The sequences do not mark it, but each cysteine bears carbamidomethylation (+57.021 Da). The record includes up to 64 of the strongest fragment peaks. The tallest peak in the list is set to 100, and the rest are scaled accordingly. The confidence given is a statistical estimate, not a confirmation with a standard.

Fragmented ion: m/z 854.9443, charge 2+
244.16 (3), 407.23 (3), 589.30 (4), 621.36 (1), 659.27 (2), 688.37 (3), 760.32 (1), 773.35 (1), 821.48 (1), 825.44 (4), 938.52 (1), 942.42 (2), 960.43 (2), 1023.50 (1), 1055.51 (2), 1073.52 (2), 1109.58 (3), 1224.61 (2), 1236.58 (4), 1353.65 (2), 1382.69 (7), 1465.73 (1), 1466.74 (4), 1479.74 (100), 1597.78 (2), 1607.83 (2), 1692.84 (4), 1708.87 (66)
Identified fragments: y2 (244.16), y3 (407.23), y5 (621.36), y7 (821.48), y12 (1382.69), y13 (1479.74), y14 (1607.83), b13 (1465.73), p (1708.87), int PPEGYD (659.27)
Peptide call: TKPPEGYDTVTLYPK
Conf.: 99%
Other candidates: none close
Mods: none
Calculated monoisotopic mass: 1707.8720 Da
Mass error: +1.2 ppm
Share of listed intensity explained: 81%
Source protein: PDZ and LIM domain protein 3 (PDLIM3, Q53GG5)
Protein's organism: Homo sapiens
Neutral mass: 1707.874 Da
Residues the ladder does not order: P4-D8, T9-V10, T11-L12, P14-K15

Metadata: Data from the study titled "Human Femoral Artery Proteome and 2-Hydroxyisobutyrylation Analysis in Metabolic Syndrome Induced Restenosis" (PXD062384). Sample source (organism): Homo sapiens. The peptides result from digestion with trypsin. Instrument for these spectra: timsTOF Pro. Processing: isotope clusters collapsed and converted to charge 1; other peaks left as measured.